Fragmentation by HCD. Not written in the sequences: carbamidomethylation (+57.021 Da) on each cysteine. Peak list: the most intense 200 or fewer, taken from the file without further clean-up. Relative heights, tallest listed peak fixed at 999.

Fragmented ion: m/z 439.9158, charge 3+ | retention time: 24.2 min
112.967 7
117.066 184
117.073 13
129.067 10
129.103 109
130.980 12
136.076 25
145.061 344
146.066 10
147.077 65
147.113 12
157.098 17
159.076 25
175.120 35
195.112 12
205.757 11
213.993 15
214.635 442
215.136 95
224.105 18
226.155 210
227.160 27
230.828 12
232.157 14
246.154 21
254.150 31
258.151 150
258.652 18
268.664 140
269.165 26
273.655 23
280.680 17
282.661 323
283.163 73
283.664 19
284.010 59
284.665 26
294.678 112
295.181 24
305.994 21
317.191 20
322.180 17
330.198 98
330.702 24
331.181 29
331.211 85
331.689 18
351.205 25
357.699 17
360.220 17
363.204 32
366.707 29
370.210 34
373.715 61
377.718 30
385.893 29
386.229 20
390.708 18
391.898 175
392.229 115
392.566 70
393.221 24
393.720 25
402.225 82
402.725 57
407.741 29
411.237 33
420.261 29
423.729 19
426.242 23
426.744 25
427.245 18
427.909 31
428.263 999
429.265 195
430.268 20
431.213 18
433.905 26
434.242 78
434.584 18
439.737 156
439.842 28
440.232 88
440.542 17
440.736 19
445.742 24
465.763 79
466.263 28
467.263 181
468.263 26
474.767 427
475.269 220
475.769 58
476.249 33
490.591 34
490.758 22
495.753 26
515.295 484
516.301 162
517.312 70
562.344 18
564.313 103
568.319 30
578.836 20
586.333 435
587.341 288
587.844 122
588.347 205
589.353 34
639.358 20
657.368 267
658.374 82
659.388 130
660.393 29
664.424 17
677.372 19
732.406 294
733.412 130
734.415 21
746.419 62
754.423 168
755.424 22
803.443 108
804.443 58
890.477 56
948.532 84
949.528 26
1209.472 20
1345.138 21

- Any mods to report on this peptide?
  The answer is no.

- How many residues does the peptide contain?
  It contains 14 residues.

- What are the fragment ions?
  117.066 [a2]; 129.103 [int GV-CO]; 145.061 [b2]; 146.066 [b2 iso1]; 157.098 [int GV]; 159.076 [int AS]; 175.120 [y1]; 195.112 [int PP]; 214.635 [y4 2+]; 215.136 [y4 2+ iso1]; 224.105 [b3-H2O]; 226.155 [int PK]; 227.160 [int PK iso1]; 254.150 [int PGV]; 258.151 [y5 2+]; 258.652 [y5 2+ iso1]; 273.655 [b6-H2O 2+]; 282.661 [b6 2+]; 283.163 [b6 2+ iso1]; 283.664 [b6 2+ iso2]; 284.665 [y6-H2O 2+]; 322.180 [b7-H2O 2+]; 331.211 [y3]; 357.699 [b8-H2O 2+]; 363.204 [int PPPA]; 366.707 [b8 2+]; 370.210 [b4]; 377.718 [y8 2+]; 391.898 [y12 3+]; 392.229 [y12 3+ iso1]; 392.566 [y12 3+ iso2]; 393.221 [b9-H2O 2+]; 402.225 [b9 2+]; 402.725 [b9 2+ iso1]; 411.237 [y4-NH3]; 420.261 [int PKPP]; 426.242 [y9 2+]; 426.744 [y9 2+ iso1]; 427.245 [y9 2+ iso2]; 428.263 [y4]; 429.265 [y4 iso1]; 430.268 [y4 iso2]; 434.242 [p-NH3 3+]; 445.742 [b10 2+]; 465.763 [y10-H2O 2+]; 466.263 [y10-H2O 2+ iso1]; 467.263 [b5]; 468.263 [b5 iso1]; 474.767 [y10 2+]; 475.269 [y10 2+ iso1]; 475.769 [y10 2+ iso2]; 515.295 [y5]; 516.301 [y5 iso1]; 517.312 [int PKPPP]; 564.313 [b6]; 568.319 [y6-H2O]; 586.333 [y6]; 587.341 [y6 iso1]; 588.347 [y6 iso2]; 589.353 [y6 iso3]; 639.358 [y7-H2O]; 657.368 [y7]; 658.374 [y7 iso1]; 732.406 [b8]; 733.412 [b8 iso1]; 734.415 [b8 iso2]; 754.423 [y8]; 755.424 [y8 iso1]; 803.443 [b9]; 804.443 [b9 iso1]; 890.477 [b10]; 948.532 [y10]; 949.528 [y10 iso1]

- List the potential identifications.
  GSPKPPPAASPGVR
Conf.: 99%